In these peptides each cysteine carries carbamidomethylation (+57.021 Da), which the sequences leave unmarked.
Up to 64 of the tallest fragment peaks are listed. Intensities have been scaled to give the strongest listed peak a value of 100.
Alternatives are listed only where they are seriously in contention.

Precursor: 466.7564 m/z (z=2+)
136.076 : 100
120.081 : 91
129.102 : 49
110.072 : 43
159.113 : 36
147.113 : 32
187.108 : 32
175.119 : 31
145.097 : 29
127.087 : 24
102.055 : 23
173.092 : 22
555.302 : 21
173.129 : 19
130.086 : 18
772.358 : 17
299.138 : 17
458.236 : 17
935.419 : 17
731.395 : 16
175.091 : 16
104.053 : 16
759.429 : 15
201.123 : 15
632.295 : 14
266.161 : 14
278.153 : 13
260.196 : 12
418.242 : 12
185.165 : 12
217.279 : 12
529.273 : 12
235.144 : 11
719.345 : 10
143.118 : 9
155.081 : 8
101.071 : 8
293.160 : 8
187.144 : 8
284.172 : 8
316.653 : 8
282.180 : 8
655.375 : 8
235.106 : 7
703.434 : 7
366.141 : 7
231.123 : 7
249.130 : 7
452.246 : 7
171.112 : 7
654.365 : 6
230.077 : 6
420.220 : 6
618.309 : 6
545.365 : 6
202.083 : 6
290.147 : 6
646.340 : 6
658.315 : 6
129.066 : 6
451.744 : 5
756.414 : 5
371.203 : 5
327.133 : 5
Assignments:
147.113,y1
260.196,y2
545.365,y5
703.434,y7
230.077,b2
129.102,y1-H2O
130.086,y1-NH3
202.083,a2
Interpretation: NDGTTALLK (0.90)
Formula: C39H69N11O15
Error: +0.8 ppm
Explained intensity: 13%
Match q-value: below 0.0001
Source protein: Ankyrin repeat domain-containing protein 29 (ANKRD29, Q8N6D5)
Location: 209-217
Protein's organism: Homo sapiens
Apparently also in the isolation window: ISVYYNEASSHK [z=3] - b2 201.123, y2 284.172, y3 371.203, y4 458.236, y5 529.273, y6 658.315, y7 772.358, y8 935.419

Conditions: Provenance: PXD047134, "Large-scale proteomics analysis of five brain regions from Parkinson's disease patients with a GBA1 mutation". Sample organism: Homo sapiens. The sample: material: brain tissue; clinical group: idiopathic Parkinson's disease. The digestion used trypsin. The mass spectrometer used was Q Exactive HF, with HCD as the fragmentation method.